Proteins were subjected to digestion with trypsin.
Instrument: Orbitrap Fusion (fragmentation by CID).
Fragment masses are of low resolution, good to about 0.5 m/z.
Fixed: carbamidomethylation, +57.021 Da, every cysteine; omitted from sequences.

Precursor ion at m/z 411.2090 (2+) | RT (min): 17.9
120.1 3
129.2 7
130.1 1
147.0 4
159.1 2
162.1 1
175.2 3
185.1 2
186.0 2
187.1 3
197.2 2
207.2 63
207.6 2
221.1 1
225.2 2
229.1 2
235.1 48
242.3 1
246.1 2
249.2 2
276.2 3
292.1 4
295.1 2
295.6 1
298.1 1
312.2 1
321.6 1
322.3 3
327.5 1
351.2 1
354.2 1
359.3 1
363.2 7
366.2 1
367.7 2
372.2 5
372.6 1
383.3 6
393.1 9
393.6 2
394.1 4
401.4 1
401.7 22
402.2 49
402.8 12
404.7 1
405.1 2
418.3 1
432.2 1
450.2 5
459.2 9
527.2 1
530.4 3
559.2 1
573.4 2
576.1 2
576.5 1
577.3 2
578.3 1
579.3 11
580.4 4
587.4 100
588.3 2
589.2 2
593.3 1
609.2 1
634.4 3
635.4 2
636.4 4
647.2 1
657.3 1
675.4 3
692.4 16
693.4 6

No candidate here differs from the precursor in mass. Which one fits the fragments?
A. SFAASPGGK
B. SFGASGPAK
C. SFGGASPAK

Answer: B, SFGASGPAK. b and y ions matched to peaks: 5 for A, 12 for B and 8 for C.

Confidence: 99%
Peak annotations: Imm-F (120.1) | y1-18 (129.2) | y1 (147.0) | a2 (207.2) | b2 (235.1) | b3 (292.1) | b4 (363.2) | y8^2+ (367.7) | y4 (372.2) | precursor-18^2+ (402.2) | b5 (450.2) | y5 (459.2) | y6 (530.4) | y7 (587.4) | y7 13C (588.3) | b8 (675.4)